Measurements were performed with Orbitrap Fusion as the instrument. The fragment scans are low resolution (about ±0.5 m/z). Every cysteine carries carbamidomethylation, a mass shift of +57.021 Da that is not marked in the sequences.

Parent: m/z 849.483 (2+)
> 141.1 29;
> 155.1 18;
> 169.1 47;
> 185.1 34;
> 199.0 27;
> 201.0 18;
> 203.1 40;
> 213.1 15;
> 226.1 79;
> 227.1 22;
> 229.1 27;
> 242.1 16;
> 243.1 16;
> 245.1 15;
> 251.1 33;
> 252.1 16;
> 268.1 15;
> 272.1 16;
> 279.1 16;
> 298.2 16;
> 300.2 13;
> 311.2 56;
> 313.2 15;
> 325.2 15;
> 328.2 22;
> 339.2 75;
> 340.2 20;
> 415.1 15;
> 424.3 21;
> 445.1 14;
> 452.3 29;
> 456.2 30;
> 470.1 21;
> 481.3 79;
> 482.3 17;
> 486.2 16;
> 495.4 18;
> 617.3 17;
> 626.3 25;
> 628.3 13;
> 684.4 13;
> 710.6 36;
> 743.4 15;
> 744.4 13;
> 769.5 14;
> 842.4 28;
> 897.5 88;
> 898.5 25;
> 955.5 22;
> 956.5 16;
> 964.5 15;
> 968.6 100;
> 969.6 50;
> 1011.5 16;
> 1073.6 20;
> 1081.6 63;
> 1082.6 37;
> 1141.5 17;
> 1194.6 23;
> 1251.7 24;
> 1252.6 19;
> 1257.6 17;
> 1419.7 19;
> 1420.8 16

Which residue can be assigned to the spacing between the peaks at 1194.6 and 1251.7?
Observed 57.1, residue mass 57.0, matched to glycine (G).

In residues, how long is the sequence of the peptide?
Peptide length = 17 residues.

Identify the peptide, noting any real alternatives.
1. FMPAGLIAGASLLMVAK[Label:13C(6)15N(2)] (prob. 99%)

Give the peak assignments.
y10 968.6, y9 897.5, y2 226.1, y11 1081.6, y10 M+1 969.6, y11 M+1 1082.6, y15^2 710.6, a2 251.1, y4 456.2, y9 M+1 898.5, y13^2 626.3, y13 1251.7, y12 1194.6, y15 1419.7, y13 M+1 1252.6, y1 155.1, b6 617.3, b5-H2O 486.2, b2 279.1, y15 M+1 1420.8, y3 325.2, y7 769.5